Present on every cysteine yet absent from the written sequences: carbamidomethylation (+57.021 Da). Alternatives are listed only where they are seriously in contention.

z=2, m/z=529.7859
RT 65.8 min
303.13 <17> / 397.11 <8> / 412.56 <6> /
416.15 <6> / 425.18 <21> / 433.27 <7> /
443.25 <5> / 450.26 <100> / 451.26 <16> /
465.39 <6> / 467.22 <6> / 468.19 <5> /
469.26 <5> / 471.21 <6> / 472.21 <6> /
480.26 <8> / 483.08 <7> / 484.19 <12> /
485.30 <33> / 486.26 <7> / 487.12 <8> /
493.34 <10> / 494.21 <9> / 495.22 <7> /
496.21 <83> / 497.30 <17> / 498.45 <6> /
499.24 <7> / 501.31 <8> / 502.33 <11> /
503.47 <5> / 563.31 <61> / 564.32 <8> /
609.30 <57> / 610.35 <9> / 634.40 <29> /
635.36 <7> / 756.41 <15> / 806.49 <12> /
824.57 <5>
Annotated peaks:
ion	m/z
y3	450.26
b5	496.21
y4	563.31
b6	609.30
y5	634.40
b4	425.18
y2	303.13
b5 M+1	497.30
y3 M+1	451.26
b7	756.41
b6 M+1	610.35
y4 M+1	564.32
y3-NH3	433.27
y5 M+1	635.36
Likeliest peptide: [Gln->pyro-Glu]-QAELALFQR
Assignment confidence: 95%
Lower-ranked matches: none close
Molecular formula: C48H75N13O14 | Calculated mass: 1057.5556 Da | Share of listed intensity explained: 67% | Cleavages seen: 4 of 8 | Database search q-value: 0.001 | Protein: Intraflagellar transport protein 80 (TCDM_00530, V5BWZ3) | Location: 673-681 | Organism: Trypanosoma cruzi | Residues whose order the peaks leave open: Q1-L4, Q8-R9

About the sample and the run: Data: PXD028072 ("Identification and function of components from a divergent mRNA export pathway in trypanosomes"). The material is from Trypanosoma cruzi Dm28c. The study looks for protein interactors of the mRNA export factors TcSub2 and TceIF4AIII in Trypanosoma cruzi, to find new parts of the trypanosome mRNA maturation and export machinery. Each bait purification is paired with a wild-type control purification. Sample conditions: strain: Dm28c; genotype: wild type. The peptides come from proteins digested with trypsin. The spectra were recorded on LTQ Orbitrap XL ETD. Fragment masses are of low resolution, good to about 0.5 m/z.